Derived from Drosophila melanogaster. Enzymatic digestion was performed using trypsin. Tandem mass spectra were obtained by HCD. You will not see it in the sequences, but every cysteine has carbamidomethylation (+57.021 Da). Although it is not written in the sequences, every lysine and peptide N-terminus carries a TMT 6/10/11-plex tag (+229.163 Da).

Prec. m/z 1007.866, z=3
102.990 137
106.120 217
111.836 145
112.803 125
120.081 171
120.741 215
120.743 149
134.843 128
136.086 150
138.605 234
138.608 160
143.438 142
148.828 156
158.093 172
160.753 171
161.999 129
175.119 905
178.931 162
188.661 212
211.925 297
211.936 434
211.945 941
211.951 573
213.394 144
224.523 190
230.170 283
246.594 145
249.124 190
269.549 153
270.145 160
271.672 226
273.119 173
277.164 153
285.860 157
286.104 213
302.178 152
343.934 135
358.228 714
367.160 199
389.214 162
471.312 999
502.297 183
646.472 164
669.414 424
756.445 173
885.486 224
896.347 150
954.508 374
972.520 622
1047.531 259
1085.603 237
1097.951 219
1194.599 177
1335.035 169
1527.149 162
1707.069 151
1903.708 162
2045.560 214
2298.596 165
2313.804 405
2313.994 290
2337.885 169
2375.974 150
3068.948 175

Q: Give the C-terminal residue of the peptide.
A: Arginine (R)

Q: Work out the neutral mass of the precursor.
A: In daltons, 3020.576, from (m/z − 1.00728) × 3.

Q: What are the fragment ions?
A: y1 175.119, y3 389.214, y4 502.297, y9 1047.531, y10 1194.599, b1 358.228, b2 471.312, b4 669.414, b5 756.445, b6 885.486, b7 972.520, b8 1085.603, y1-NH3 158.093, y2-NH3 273.119, b7-H2O 954.508, immonium F 120.081, whole tag 230.170

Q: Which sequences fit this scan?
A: QLPTSESLISDNLVTFSSIEELVDR, probability 99%

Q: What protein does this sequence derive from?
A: Nucleoprotein TPR (Mgtor, A1Z8P9), residues 517 to 541 (shared; other genes: 1).